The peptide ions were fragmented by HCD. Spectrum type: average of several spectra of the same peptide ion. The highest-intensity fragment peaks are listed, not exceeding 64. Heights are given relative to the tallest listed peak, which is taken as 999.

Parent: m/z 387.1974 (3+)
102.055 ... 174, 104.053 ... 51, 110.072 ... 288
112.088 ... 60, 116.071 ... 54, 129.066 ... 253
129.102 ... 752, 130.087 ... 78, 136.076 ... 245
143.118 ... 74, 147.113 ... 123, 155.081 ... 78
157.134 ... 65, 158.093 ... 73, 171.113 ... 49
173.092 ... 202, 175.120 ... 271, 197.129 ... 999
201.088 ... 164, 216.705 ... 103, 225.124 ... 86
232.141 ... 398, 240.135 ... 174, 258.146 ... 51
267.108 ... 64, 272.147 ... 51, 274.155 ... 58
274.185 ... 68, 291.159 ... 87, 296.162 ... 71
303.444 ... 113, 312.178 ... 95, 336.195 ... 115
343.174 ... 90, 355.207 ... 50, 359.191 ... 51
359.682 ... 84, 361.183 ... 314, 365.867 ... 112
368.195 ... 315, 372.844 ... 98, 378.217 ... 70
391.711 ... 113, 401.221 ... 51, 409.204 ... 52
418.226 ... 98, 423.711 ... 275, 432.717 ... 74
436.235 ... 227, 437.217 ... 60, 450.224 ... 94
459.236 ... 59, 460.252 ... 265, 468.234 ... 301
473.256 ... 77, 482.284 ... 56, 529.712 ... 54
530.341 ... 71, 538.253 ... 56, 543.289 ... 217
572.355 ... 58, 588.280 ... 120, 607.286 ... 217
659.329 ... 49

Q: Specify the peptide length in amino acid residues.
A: The peptide is 10 residues long.

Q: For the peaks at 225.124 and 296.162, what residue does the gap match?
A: Between the peaks lies a gap of 71.038, matching alanine (A), for which the residue mass is 71.037.

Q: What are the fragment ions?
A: 175.12 = y1, 232.14 = y2, 361.18 = y3, 460.25 = y4, 607.29 = y5, 368.20 = y6²⁺, 432.72 = y7²⁺, 468.23 = y8²⁺, 225.12 = b2, 296.16 = b3, 158.09 = y1-NH3, 343.17 = y3-H2O, 543.29 = y5-CH4SO, 336.20 = y6-CH4SO²⁺, 359.19 = y6-H2O²⁺, 359.68 = y6-NH3²⁺, 423.71 = y7-H2O²⁺, 436.24 = y8-CH4SO²⁺, 459.24 = y8-H2O²⁺, 197.13 = a2, 365.87 = prec-CH4SO³⁺, 173.09 = int AE-CO, 201.09 = int AE, 240.14 = int EK-H2O, 258.15 = int EK, 102.06 = immonium E, 104.05 = immonium M, 112.09 = immonium R-NH3

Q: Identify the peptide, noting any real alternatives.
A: E[-18.0106]IAEKM[+15.9949]VEGR (high, 99%)

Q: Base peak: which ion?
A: Peak at m/z 197.129, assigned a2: the first 2 residues (EI), charge 1+, minus CO.

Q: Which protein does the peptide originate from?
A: Elongation factor Ts (tsf, P0A6P1), residues 210 to 219.

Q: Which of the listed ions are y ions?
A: y1, y2, y3, y4, y5, y6, y7 and y8.